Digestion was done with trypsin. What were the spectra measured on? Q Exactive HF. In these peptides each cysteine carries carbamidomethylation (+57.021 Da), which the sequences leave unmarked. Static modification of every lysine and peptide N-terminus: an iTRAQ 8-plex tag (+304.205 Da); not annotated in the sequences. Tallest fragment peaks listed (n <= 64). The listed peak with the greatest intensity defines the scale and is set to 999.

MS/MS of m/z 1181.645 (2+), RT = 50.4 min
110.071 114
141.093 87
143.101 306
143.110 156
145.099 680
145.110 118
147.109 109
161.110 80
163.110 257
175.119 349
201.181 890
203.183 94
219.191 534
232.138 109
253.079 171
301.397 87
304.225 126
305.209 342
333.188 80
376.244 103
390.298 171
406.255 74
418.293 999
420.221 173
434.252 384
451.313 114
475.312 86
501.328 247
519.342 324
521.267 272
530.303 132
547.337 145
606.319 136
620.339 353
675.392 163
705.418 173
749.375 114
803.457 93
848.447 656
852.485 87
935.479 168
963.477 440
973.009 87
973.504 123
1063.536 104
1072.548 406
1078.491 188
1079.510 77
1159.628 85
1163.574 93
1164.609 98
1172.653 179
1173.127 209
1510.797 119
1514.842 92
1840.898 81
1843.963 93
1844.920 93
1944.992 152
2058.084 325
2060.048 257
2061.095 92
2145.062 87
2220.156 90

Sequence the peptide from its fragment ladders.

Converting the precursor at m/z 1181.645 (2+) to neutral mass gives 2361.275 Da.

y series, C-terminal end first, starting from the mass of water plus a proton (19.018):
y1 175.119: +156.101 = R
y2 232.138: +57.019 = G
y3 333.188: +101.050 = T
y4 420.221: +87.033 = S
y5 521.267: +101.046 = T
y6 620.339: +99.072 = V
y7 749.375: +129.036 = E
y8 848.447: +99.072 = V
y9 963.477: +115.030 = D
y10 1078.491: +115.014 = D
y11 1510.797: +432.306 = K(+304.21)
y13 1843.963: +333.166 = a gap consistent with F + W
y14 1944.992: +101.029 = T
Subtract the last y ion from the whole peptide (MH+): 417.29 = L/I with the terminal +304.21

b series, reading in from the N-terminus, initial value a proton (1.007):
b1 418.293: +417.286 = L/I with the terminal +304.21
b2 519.342: +101.049 = T
b3 705.418: +186.076 = W
b4 852.485: +147.067 = F
b? 1514.842: +662.357 = an open gap

matched_peptide = LTWFKDDVEVTSTGR; calculated_mass = 2361.279 Da. These steps cannot tell L from I.

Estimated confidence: confident
Peak annotations: y1+ = 175.119, y2+ = 232.138, y3+ = 333.188, y4+ = 420.221, y5+ = 521.267, y6+ = 620.339, y7+ = 749.375, y8+ = 848.447, y9+ = 963.477, y10+ = 1078.491, y11+ = 1510.797, y13+ = 1843.963, y14+ = 1944.992, y14++ = 973.009, b1+ = 418.293, b2+ = 519.342, b3+ = 705.418, b4+ = 852.485, b7+ = 1514.842, b2-H2O+ = 501.328, a1+ = 390.298, precursor-H2O++ = 1172.653, precursor-NH3++ = 1173.127, y14++ 13C = 973.504